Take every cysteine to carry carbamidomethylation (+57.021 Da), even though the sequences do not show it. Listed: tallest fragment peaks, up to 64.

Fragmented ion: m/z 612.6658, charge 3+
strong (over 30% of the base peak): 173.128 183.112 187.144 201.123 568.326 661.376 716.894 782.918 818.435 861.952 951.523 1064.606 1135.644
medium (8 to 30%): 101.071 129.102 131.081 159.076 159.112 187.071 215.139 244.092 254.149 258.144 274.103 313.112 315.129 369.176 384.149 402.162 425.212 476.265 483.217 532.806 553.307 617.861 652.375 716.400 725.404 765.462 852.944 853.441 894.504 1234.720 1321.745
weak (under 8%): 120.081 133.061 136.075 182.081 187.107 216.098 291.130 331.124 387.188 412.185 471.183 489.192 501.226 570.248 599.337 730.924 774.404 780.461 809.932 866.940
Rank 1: ISADQSVALGELVKRSY
Confidence: 99%
Calculated mass: 1834.9789 Da
Precursor error: -1.8 ppm
Bonds covered: 15 of 16
Species: Homo sapiens
Fragment matches: 101.071 (Imm-Q), 131.081 (internal SA-CO), 136.075 (Imm-Y), 159.076 (internal SA), 159.112 (internal SV-CO), 173.128 (a2), 182.081 (y1), 183.112 (b2-H2O), 187.071 (internal AD), 187.107 (internal SV), 201.123 (b2), 216.098 (internal QS), 244.092 (internal DQ), 254.149 (b3-H2O), 258.144 (internal SVA), 274.103 (internal SAD), 313.112 (internal DQS-H2O), 315.129 (internal ADQ), 331.124 (internal DQS), 369.176 (b4-H2O), 387.188 (b4), 402.162 (internal SADQ), 425.212 (y3), 476.265 (y8++), 532.806 (y9++), 553.307 (y4), 568.326 (y10++), 617.861 (y11++), 652.375 (y5), 661.376 (y12++), 716.400 (y13-H2O++), 716.894 (y13-NH3++), 725.404 (y13++), 765.462 (y6), 774.404 (y14-NH3++), 782.918 (y14++), 818.435 (y15++), 852.944 (y16-H2O++), 853.441 (y16-NH3++), 861.952 (y16++), 894.504 (y7), 951.523 (y8), 1064.606 (y9), 1135.644 (y10), 1234.720 (y11), 1321.745 (y12)

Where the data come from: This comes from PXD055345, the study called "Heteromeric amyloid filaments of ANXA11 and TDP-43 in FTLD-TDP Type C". Sample origin: Homo sapiens. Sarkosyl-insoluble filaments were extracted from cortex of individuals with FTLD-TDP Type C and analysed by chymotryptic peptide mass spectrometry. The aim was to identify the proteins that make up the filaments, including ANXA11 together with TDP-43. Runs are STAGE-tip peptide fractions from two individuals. Sample details: material: prefrontal cortex, sarkosyl-insoluble filament extract; clinical group: FTLD-TDP type C; extract: sarkosyl-insoluble, chymotrypsin digest; fraction: 1. Digestion was done with chymotrypsin. Recorded with HCD fragmentation (instrument: Q Exactive Plus).